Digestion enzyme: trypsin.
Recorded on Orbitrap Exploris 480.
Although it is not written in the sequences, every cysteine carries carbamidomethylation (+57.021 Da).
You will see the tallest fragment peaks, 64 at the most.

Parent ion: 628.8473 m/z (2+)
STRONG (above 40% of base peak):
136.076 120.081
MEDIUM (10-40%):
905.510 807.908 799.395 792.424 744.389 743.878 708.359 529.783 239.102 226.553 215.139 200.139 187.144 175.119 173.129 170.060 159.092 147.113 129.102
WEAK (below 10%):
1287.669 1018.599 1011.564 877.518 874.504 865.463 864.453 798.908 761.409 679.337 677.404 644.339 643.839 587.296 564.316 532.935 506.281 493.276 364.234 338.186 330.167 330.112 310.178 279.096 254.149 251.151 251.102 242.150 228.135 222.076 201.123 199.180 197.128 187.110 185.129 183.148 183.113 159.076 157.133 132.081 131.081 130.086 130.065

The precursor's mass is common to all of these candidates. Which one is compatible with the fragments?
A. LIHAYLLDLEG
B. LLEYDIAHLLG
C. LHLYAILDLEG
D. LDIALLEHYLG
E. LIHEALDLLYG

Option E: LIHEALDLLYG. Matched b and y fragment ions: 1 for A, 0 for B, 2 for C, 1 for D and 8 for E.

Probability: 99%
Fragment assignments: Imm-Y at 136.076, a(2) at 199.180, y(2) at 239.102, b(3) at 364.234, b(4) at 493.276, b(5) at 564.316, b(6) at 677.404, b(7) at 792.424, a(8) at 877.518, b(8) at 905.510, b(9) at 1018.599